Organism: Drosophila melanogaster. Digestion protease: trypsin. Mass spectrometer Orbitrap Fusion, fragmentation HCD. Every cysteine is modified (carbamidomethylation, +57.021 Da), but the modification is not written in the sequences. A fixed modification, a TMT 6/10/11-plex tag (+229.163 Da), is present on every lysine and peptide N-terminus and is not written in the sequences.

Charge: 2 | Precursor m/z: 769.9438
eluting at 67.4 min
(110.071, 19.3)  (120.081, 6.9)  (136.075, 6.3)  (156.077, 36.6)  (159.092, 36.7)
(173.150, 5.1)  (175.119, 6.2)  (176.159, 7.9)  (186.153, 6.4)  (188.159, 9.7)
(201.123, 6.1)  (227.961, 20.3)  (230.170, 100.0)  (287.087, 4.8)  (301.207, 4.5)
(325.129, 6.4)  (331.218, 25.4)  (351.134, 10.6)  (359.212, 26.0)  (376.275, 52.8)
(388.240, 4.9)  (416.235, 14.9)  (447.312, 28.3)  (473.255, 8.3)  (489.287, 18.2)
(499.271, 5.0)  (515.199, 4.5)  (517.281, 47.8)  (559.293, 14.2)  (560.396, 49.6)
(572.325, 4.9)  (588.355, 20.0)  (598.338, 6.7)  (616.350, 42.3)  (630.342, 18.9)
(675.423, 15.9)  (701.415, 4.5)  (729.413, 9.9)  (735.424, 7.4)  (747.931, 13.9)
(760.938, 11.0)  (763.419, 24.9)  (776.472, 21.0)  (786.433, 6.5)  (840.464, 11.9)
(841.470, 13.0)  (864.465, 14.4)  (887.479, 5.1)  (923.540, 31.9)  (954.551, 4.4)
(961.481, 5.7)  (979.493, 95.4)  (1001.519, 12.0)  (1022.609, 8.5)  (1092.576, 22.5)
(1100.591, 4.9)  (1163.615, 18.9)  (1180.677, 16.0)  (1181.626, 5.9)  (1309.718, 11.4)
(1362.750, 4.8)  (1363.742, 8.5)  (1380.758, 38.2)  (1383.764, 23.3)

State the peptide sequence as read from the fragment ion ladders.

Precursor neutral mass is 1537.873 Da (m/z 769.9438, charge state 2+).

Reading from the C-terminal end, the y series starts at water plus a proton (19.018):
y1 376.275: +357.257 = K(+229.16)
y2 447.312: +71.037 = A
y3 560.396: +113.084 = L/I
y4 675.423: +115.027 = D
y5 776.472: +101.049 = T
y6 923.540: +147.068 = F
y7 1022.609: +99.069 = V
y9 1180.677: +158.068 = possibly A + S, or G + T
Between the last y ion and the whole peptide (MH+): 358.20 = E with the terminal +229.16

b ions read from the N-terminal end; the starting point is a proton (1.007):
b1 359.212: +358.205 = E with the terminal +229.16
b2 416.235: +57.023 = G
b3 517.281: +101.046 = T
b4 616.350: +99.069 = V
b5 763.419: +147.069 = F
b6 864.465: +101.046 = T
b7 979.493: +115.028 = D
b8 1092.576: +113.083 = L/I
b9 1163.615: +71.039 = A
Whole peptide (MH+, less water) minus the last b ion: 357.25 = K(+229.16)

For the matched peptide, EGTVFTDLAK, the calculated mass is 1537.876 Da. The ladders do not distinguish L from I.

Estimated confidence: 99%
Annotation: 376.275 -> y1, 447.312 -> y2, 560.396 -> y3, 675.423 -> y4, 776.472 -> y5, 923.540 -> y6, 1022.609 -> y7, 1180.677 -> y9, 359.212 -> b1, 416.235 -> b2, 517.281 -> b3, 616.350 -> b4, 763.419 -> b5, 864.465 -> b6, 979.493 -> b7, 1092.576 -> b8, 1163.615 -> b9, 499.271 -> b3-H2O, 598.338 -> b4-H2O, 961.481 -> b7-H2O, 331.218 -> a1, 388.240 -> a2, 489.287 -> a3, 588.355 -> a4, 735.424 -> a5, 760.938 -> prec-H2O++, 201.123 -> int(TV), 120.081 -> imm. F, 230.170 -> whole tag